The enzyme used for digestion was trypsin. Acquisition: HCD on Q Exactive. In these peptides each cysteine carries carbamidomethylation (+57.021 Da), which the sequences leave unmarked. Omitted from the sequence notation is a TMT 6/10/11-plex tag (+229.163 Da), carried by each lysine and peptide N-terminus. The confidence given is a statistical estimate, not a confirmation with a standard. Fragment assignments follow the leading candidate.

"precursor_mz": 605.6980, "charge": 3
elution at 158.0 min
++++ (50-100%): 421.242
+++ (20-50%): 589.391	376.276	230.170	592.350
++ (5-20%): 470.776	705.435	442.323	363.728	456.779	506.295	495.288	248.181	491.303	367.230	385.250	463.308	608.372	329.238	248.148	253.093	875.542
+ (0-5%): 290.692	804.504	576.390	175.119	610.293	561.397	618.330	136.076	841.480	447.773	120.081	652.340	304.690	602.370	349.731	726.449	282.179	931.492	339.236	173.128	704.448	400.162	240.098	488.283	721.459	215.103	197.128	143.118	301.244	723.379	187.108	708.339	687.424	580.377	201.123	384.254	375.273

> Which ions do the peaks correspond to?
y1 +K = 376.276, y2 +D = 491.303, y3 +T = 592.350, y4 +L = 705.435, y5 +V = 804.504, y6 +A = 875.542, b1 +V = 329.238, b2 +I = 442.323, b3 +F = 589.391, b4 +H = 726.449, b4^2 = 363.728, b5 +D = 841.480, b5^2 = 421.242, b6^2 +V = 470.776, b7^2 +A = 506.295, y4-18 = 687.424, a1 = 301.244, a3 = 561.397, internal DV-28 = 187.108, internal DV = 215.103, internal HD = 253.093, internal FHD = 400.162, Imm-F = 120.081, whole tag = 230.170

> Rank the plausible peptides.
VIFHDVAVLTDK
Reliability: 0.99
Alternatives: -

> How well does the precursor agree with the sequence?
The calculated value is m/z 605.6975, and the resulting error is +0.8 ppm.

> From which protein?
Xyloside xylosyltransferase 1 (XXYLT1, Q8NBI6), residues 169 to 180.

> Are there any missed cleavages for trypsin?
Count: 0.